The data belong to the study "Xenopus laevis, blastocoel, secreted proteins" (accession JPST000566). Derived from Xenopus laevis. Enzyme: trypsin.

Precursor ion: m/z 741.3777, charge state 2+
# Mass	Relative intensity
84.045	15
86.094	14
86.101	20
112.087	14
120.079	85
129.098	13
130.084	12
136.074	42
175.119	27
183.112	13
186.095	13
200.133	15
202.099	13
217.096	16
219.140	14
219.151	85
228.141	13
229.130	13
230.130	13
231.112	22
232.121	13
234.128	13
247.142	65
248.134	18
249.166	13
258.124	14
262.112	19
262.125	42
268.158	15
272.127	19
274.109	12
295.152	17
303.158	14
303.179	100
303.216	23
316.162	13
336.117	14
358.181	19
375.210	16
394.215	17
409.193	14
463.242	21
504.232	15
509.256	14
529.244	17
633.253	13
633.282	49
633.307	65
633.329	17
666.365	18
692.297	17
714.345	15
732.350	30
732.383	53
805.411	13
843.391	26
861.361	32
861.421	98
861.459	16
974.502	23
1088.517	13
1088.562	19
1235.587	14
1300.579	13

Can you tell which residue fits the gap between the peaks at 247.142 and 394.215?
A difference of 147.073 is observed; it matches phenylalanine (F), residue mass 147.068.

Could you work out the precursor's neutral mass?
Applying (m/z − 1.00728) × 2 yields 1480.741 Da.

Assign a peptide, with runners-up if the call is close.
VFFNIEVGGTDAGR
Confidence: 99%
Could also be: n/a

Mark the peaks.
303.179 [y3], 861.421 [y9], 219.151 [a2], 120.079 [imm. F], 633.307 [y7], 247.142 [b2], 732.383 [p-H2O^2+], 732.350 [y8], 175.119 [y1], 843.391 [y9-H2O], 974.502 [y10], 358.181 [y8-NH3^2+], 394.215 [b3], 375.210 [int FNI], 84.045 [imm. E-H2O], 714.345 [y8-H2O], 86.094 [imm. L/I], 1235.587 [y12], 112.087 [imm. R-NH3], 409.193 [int FFN], 229.130 [b2-H2O], 1088.517 [y11]

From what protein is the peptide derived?
Peptidyl-prolyl cis-trans isomerase (LOC733374, Q3KPU5), residues 41 to 54; it is shared, with other genes numbering 1.

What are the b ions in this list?
b2 and b3.

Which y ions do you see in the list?
y1, y3, y7, y8, y9, y10, y11 and y12.